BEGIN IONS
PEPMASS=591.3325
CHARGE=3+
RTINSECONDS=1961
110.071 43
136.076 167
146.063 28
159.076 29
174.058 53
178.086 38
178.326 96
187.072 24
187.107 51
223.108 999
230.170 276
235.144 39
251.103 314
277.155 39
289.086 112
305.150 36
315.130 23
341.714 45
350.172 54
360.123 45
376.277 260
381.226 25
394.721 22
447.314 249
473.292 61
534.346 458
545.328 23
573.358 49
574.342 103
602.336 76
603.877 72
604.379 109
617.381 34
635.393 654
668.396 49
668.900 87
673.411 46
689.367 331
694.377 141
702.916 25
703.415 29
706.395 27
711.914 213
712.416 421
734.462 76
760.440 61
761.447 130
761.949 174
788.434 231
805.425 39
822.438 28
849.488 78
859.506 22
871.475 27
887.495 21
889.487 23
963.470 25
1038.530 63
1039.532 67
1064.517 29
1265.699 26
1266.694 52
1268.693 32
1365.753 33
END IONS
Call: SYVSEK[+229.1629]DVTSAK[+229.1629] (0.99)
Chemical formula: C72[13C]8H132N16[15N]2O26
Matched intensity: 70%
Precursor neutral mass: 1770.976 Da
Order taken from the database: S1-Y2
Matched peaks: 136.076 Y immonium; 159.076 internal SA; 187.107 internal VS; 223.108 a(2); 230.170 whole tag; 251.103 b(2); 350.172 b(3); 376.277 y(1); 447.314 y(2); 473.292 internal K[+229.1629]D; 534.346 y(3); 574.342 internal SEK[+229.1629]; 602.336 internal EK[+229.1629]D; 603.877 y(7)(2+); 617.381 y(4)-H2O; 635.393 y(4); 668.396 y(8)(2+); 673.411 internal VSEK[+229.1629]; 689.367 internal SEK[+229.1629]D; 702.916 y(9)-H2O(2+); 703.415 y(9)-H2O(2+) 13C; 711.914 y(9)(2+); 734.462 y(5); 761.447 y(10)(2+); 761.949 y(10)(2+) 13C; 849.488 y(6); 1038.530 b(7); 1039.532 b(7) 13C

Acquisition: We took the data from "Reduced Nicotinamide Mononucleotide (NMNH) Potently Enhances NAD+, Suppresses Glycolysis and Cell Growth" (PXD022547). Derived from Homo sapiens. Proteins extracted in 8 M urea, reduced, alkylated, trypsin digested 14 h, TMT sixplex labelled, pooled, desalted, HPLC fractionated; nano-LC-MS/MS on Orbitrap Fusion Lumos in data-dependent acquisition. Recorded for this sample: material: cultured cells. Protease for the digest: trypsin. Instrument = Orbitrap Fusion Lumos; fragmentation = HCD.